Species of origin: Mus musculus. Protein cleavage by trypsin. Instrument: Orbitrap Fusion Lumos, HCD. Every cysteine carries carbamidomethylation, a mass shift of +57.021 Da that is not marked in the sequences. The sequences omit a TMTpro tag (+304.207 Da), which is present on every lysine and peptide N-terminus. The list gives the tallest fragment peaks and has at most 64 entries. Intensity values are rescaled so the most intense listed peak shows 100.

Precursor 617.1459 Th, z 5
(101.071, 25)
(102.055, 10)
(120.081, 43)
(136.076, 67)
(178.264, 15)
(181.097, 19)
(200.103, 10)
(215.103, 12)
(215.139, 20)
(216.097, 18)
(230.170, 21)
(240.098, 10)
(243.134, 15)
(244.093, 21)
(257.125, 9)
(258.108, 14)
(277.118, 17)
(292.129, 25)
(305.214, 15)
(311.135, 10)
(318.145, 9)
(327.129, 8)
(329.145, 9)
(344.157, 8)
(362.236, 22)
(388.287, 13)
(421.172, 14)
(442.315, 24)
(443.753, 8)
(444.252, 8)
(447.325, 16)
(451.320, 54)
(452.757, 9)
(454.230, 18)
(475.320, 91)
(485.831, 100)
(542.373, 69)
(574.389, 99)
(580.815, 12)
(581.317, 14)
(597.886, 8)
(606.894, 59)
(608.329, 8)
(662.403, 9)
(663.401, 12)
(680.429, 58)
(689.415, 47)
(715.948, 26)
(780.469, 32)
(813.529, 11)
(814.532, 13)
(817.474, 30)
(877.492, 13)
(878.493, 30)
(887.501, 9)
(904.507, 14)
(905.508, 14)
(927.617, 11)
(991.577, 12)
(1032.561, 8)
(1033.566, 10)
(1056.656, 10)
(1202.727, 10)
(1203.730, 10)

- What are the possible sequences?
  GIVDQSQQAYQEAFEISKK (prob. 0.99)

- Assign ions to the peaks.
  {"imm. Q": 101.07, "imm. E": 102.06, "imm. F": 120.08, "imm. Y": 136.08, "int(QA)": 200.10, "int(VD)": 215.10, "int(EI-CO)": 215.14, "int(QS)": 216.10, "int(QE-H2O)": 240.10, "int(EI)": 243.13, "int(DQ)": 244.09, "int(QQ)": 257.13, "int(QE)": 258.11, "int(FE)": 277.12, "int(YQ)": 292.13, "cleaved tag": 305.21, "int(QEA-H2O)": 311.14, "int(QEA)": 329.15, "int(QSQ)": 344.16, "b1": 362.24, "int(YQE)": 421.17, "y2^2+": 442.32, "a2": 447.33, "y1": 451.32, "b2": 475.32, "y3^2+": 485.83, "y4^2+": 542.37, "b3": 574.39, "y5-H2O^2+": 597.89, "y5^2+": 606.89, "y6^2+": 680.43, "b4": 689.42, "y7^2+": 715.95, "y8^2+": 780.47, "b5": 817.47, "b6": 904.51, "b6 isotope": 905.51, "b7": 1032.56, "b7 isotope": 1033.57}